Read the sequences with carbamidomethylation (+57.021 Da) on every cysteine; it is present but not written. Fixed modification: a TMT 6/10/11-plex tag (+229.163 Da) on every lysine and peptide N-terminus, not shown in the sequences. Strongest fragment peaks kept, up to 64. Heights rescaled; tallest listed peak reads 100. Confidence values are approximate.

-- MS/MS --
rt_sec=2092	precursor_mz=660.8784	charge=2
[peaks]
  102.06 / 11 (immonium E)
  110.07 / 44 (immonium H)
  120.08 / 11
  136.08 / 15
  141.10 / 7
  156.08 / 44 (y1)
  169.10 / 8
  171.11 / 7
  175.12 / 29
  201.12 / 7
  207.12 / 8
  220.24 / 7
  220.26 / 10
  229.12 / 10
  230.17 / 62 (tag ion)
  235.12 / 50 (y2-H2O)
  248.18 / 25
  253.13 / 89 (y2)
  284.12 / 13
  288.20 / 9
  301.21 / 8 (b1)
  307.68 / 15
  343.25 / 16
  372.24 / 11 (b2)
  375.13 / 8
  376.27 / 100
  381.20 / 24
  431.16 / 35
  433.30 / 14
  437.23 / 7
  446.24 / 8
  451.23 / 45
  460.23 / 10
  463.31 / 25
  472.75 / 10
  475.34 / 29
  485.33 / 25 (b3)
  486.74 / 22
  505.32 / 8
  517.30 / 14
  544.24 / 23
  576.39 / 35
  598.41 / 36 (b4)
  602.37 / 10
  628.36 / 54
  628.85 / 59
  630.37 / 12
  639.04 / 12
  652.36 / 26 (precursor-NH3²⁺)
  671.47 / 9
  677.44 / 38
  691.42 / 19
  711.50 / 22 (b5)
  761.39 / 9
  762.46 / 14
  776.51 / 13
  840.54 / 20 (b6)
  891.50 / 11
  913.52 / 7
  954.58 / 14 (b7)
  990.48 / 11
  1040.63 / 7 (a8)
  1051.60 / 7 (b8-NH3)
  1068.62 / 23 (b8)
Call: AALLLENNPH [confident]
Modifications: only the fixed ones; Monoisotopic mass: 1319.7400 Da; Mass error: +1.7 ppm; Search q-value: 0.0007; Protein match: Glycosyltransferase family 9 protein (DQK91_15010, A0A6P1ZF23); Residues: 49-58; Taxon: Oceanidesulfovibrio marinus; Precursor neutral mass: 1319.742 Da; Order taken from the database: none

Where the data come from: Species: Oceanidesulfovibrio marinus. Recorded for this sample: run type: fraction series; strain: CS1; material: cells. The protease here was trypsin. Recorded with HCD fragmentation (instrument: Q Exactive Plus).